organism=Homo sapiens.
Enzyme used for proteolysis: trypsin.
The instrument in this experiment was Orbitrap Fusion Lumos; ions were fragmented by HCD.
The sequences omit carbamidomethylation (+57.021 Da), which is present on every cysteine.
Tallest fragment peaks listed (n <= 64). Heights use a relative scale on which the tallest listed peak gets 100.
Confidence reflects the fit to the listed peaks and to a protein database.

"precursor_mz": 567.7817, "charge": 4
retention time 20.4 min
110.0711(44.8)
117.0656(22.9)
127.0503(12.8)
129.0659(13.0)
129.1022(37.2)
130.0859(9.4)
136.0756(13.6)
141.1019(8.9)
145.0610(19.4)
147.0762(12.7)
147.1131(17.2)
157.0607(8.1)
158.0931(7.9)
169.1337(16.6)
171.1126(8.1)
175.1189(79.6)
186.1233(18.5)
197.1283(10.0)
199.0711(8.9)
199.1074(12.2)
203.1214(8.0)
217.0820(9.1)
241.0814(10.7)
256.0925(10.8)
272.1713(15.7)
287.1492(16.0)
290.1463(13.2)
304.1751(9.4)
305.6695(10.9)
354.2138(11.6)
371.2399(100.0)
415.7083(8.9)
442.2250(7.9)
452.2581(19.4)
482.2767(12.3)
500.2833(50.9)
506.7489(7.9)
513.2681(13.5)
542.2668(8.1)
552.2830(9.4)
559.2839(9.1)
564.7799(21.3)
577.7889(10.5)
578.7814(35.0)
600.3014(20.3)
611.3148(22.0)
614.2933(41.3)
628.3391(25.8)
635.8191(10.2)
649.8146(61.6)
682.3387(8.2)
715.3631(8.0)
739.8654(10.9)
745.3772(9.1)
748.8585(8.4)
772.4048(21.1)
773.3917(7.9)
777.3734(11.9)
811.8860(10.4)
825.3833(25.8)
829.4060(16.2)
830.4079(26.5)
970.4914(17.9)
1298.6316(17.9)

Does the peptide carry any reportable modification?
Nope.

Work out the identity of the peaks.
175.1189 → y_1 +R
371.2399 → y_3 +PV
186.1233 → y_3(2+)
500.2833 → y_4 +E
628.3391 → y_5 +Q
715.3631 → y_6 +S
772.4048 → y_7 +G
970.4914 → y_9 +PT
552.2830 → y_16(3+)
145.0610 → b_2 +GS
614.2933 → b_6
825.3833 → b_8 +PN
578.7814 → b_11(2+) +PPH
1298.6316 → b_13 +AA
649.8146 → b_13(2+)
748.8585 → b_15(2+) +PT
777.3734 → b_16(2+) +G
158.0931 → y_1-NH3
354.2138 → y_3-NH3
482.2767 → y_4-H2O
611.3148 → y_5-NH3
305.6695 → y_5-H2O(2+)
127.0503 → b_2-H2O
256.0925 → b_3-H2O
739.8654 → b_15-H2O(2+)
811.8860 → b_17-H2O(2+)
117.0656 → a_2
169.1337 → PV-CO internal
171.1126 → PT-CO internal
197.1283 → PV internal
199.0711 → SE-H2O internal
199.1074 → PT internal
217.0820 → SE internal
110.0711 → immonium H

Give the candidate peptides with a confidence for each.
GSESPRPNPPHAAPTGSQEPVR
Confidence: 99%